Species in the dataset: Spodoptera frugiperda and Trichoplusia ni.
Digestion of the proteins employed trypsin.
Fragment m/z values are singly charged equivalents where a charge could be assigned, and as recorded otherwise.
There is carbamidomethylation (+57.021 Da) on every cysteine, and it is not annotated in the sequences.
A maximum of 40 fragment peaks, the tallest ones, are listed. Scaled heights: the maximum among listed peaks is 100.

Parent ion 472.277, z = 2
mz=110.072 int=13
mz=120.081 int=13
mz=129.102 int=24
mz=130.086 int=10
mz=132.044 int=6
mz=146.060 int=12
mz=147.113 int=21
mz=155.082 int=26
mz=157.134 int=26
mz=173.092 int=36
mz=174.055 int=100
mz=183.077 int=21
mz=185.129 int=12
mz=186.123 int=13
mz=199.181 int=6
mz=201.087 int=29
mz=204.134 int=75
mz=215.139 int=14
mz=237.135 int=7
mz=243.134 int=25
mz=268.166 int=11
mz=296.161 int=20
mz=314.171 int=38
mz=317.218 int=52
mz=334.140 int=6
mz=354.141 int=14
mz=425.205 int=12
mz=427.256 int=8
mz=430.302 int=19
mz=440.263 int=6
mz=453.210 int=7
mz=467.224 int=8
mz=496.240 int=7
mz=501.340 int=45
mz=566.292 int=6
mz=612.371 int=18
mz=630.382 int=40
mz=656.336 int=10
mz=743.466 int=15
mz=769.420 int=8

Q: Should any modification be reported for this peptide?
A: None to report.

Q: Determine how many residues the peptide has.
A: Number of residues: 9.

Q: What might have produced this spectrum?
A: EALEALLGK
Estimated confidence: 99%

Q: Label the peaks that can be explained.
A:
  129.102 y1-H2O
  130.086 y1-NH3
  147.113 y1
  157.134 internal-AL-CO
  173.092 a2
  183.077 b2-H2O
  185.129 internal-AL
  186.123 y2-H2O
  201.087 b2
  204.134 y2
  215.139 internal-LE-CO
  243.134 internal-LE
  296.161 b3-H2O
  314.171 b3
  317.218 y3
  425.205 b4-H2O
  427.256 internal-LEAL
  430.302 y4
  496.240 b5-H2O
  501.340 y5
  612.371 y6-H2O
  630.382 y6
  743.466 y7

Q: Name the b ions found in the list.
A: b2 and b3.